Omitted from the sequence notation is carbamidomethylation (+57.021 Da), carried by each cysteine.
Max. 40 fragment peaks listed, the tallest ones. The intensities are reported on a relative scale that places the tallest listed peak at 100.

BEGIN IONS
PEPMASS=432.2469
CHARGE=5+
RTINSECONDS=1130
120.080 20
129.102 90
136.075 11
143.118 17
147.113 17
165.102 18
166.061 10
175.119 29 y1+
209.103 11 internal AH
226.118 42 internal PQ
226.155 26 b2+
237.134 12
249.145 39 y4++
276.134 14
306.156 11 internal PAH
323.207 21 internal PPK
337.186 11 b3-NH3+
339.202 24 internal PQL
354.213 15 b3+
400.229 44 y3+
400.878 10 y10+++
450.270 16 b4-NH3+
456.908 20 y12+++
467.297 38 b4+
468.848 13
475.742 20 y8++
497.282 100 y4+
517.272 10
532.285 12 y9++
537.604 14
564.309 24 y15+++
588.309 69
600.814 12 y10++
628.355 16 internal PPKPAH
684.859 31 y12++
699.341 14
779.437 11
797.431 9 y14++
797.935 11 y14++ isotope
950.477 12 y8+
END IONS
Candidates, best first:
#1 KPQLPPKPAHLTQSHPPQR [99%]
Molecular formula: C97H157N31O25
Monoisotopic mass: 2156.1967 Da
Error: +0.7 ppm
Explained intensity: 64%
Protein match: Xin actin-binding repeat-containing protein 1 (XIRP1, Q702N8)
Location: 1323-1341
Taxon: Homo sapiens
Residues whose order the peaks leave open: K1-P2, P6-K7, P8-A9, T12-H15, P17-Q18

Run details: The sample is from Homo sapiens. Recorded for this sample: clinical group: histologically normal; time: fetal; material: heart; extract: basic reversed-phase peptide fractionation; method: basic reversed-phase fractionation, LTQ Orbitrap Elite; fraction: 05. Digestion was done with trypsin. Fragmented by HCD.